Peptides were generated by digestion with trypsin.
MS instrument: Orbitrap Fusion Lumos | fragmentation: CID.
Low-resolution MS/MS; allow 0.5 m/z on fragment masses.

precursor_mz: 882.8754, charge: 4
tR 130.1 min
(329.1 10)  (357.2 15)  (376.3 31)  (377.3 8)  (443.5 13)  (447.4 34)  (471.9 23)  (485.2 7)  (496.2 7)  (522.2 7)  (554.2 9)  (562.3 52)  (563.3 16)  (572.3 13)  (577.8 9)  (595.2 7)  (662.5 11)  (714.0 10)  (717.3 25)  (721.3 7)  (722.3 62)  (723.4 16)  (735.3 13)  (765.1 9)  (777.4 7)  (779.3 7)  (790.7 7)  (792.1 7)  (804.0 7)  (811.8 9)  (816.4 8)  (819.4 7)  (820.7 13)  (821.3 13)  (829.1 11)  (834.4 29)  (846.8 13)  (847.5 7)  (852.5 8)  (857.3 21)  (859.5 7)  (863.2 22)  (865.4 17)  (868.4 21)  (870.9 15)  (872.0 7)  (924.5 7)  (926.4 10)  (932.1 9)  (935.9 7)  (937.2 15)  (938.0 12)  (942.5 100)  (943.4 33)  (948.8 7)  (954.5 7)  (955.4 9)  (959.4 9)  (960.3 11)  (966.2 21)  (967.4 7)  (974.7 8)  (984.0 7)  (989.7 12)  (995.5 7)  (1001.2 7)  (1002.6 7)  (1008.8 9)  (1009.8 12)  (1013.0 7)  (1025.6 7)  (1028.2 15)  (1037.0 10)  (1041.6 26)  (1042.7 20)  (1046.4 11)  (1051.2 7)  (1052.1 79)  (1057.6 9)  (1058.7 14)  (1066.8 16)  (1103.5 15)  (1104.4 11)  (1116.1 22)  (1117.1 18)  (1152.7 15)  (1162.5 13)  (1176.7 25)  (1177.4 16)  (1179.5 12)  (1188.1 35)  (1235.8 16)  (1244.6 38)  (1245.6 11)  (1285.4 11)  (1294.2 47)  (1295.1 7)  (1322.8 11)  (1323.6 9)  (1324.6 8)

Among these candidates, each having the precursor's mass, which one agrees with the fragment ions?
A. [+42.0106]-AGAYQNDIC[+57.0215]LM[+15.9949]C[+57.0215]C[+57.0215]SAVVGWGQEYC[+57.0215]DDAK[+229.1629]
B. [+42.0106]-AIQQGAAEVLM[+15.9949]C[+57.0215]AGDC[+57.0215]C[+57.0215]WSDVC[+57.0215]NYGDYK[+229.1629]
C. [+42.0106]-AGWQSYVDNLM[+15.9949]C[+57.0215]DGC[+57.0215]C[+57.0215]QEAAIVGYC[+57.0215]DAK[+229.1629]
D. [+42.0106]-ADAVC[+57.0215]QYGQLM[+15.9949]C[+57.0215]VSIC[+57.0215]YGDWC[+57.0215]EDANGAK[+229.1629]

C
Number of matched b and y ions: 7 for A, 3 for B, 21 for C and 5 for D.

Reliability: 99%
What each peak is:
376.3,y1
447.4,y2
562.3,y3
722.3,y4
942.5,y6
471.9,y6(2+)
1041.6,y7
577.8,y8(2+)
777.4,y12(2+)
966.2,y15(2+)
1103.5,y17(2+)
357.2,b3
485.2,b4
572.3,b5
735.3,b6
834.4,b7
1152.7,b19(2+)
1188.1,b20(2+)
1244.6,b21(2+)
1294.2,b22(2+)
1322.8,b23(2+)
868.4,y5-17
924.5,y6-18
554.2,b5-18
717.3,b6-18
816.4,b7-18
819.4,b14-18(2+)
329.1,a3
377.3,y1 M+1
563.3,y3 M+1
723.4,y4 M+1
943.4,y6 M+1
1042.7,y7 M+1